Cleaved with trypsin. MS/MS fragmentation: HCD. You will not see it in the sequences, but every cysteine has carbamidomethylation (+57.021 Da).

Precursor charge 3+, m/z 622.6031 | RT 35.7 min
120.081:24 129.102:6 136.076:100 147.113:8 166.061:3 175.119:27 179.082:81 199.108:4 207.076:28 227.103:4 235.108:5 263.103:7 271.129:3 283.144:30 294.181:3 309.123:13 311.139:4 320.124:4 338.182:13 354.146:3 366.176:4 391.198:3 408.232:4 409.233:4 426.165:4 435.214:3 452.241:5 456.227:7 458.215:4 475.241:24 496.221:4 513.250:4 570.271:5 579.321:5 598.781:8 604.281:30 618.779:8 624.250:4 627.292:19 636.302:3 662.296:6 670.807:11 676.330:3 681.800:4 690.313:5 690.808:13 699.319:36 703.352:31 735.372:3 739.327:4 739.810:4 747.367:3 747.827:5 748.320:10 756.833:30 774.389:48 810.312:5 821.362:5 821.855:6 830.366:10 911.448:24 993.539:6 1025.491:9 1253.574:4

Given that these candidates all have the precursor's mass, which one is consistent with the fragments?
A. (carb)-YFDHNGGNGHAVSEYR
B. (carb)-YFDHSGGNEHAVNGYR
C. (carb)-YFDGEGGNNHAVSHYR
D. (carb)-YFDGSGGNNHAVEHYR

Candidate D. Matched b and y ions: 7 for A, 7 for B, 9 for C and 20 for D.

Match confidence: 99%
What each peak is: 175.119 [y1]; 338.182 [y2]; 475.241 [y3]; 604.281 [y4]; 703.352 [y5]; 774.389 [y6]; 911.448 [y7]; 456.227 [y7++]; 1025.491 [y8]; 513.250 [y8++]; 570.271 [y9++]; 598.781 [y10++]; 1253.574 [y11]; 627.292 [y11++]; 670.807 [y12++]; 699.319 [y13++]; 756.833 [y14++]; 830.366 [y15++]; 207.076 [b1]; 354.146 [b2]; 458.215 [y3-NH3]; 618.779 [y11-NH3++]; 662.296 [y12-NH3++]; 690.313 [y13-H2O++]; 690.808 [y13-NH3++]; 747.827 [y14-H2O++]; 748.320 [y14-NH3++]; 821.362 [y15-H2O++]; 821.855 [y15-NH3++]; 179.082 [a1]; 235.108 [FD-CO internal]; 263.103 [FD internal]; 320.124 [FDG internal]; 366.176 [VEH internal]; 120.081 [imm(F)]; 136.076 [imm(Y)]